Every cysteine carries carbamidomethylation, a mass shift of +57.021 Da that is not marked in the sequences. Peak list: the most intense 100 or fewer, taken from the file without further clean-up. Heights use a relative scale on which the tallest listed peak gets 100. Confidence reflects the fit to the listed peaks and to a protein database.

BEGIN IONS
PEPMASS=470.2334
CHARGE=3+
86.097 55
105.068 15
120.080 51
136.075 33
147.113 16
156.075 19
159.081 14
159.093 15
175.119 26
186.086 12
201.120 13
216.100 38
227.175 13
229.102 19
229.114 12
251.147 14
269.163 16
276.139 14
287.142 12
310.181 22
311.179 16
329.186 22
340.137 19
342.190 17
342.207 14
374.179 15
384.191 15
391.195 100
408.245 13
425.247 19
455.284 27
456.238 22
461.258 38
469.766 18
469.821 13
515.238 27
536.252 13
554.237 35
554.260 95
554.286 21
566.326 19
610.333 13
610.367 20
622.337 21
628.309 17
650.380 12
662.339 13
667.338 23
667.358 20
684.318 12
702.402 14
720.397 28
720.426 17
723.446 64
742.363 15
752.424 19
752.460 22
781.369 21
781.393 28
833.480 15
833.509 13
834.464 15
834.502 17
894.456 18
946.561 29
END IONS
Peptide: TGQPMINLYTDR
How sure: 99%
Close rivals: -
PTMs: none | Molecular formula: C60H97N17O20S | Calculated mass: 1407.6816 Da | Bonds covered: 7 of 11 | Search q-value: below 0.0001 | Protein match: RNA-binding protein FUS (FUS, P35637) | Position in protein: 317-328 | Observed mass: 1407.678 Da
Peak annotations: imm(L/I) at 86.097 | imm(Y) at 136.075 | y1 at 175.119 | b4 at 384.191 | y3 at 391.195 | b5 at 515.238 | y4-H2O at 536.252 | y4 at 554.260 | b6 at 628.309 | y5 at 667.338 | b7 at 742.363 | y6 at 781.393 | y7 at 894.456

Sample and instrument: The sample analysed here came from Homo sapiens. Conditions of this sample: material: induced pluripotent stem cells; strain: 32R1-P32. The proteins had been digested by trypsin. Mass spectrometer: TripleTOF 5600.